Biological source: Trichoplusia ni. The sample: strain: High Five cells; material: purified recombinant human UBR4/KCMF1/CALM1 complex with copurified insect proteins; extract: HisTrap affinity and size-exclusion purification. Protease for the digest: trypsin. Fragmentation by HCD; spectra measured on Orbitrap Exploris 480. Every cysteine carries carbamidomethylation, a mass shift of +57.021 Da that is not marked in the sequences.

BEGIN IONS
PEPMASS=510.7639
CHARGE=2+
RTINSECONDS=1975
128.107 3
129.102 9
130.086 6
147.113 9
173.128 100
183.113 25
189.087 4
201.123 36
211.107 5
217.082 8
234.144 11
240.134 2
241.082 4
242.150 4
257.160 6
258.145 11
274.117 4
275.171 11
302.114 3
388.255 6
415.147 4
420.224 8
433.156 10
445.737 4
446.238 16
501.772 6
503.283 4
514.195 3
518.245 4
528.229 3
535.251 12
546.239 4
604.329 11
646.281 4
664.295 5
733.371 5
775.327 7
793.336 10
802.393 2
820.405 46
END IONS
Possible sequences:
1) SLSETDIQK (99%)
PTMs: none | Chemical formula: C42H73N11O18 | Calculated monoisotopic mass: 1019.5135 Da | Matched intensity: 73% | Bonds covered: 7 of 8 | Measured neutral mass: 1019.513 Da | Order taken from the database: S1-L2
Annotation:
129.102 y1-H2O+
130.086 y1-NH3+
147.113 y1+
173.128 a2+
183.113 b2-H2O+
189.087 internal SE-CO
201.123 b2+
217.082 internal SE
242.150 internal IQ
257.160 y2-H2O+
258.145 y2-NH3+
275.171 y2+
388.255 y3+
433.156 internal SETD
503.283 y4+
518.245 b5+
604.329 y5+
733.371 y6+
802.393 y7-H2O+
820.405 y7+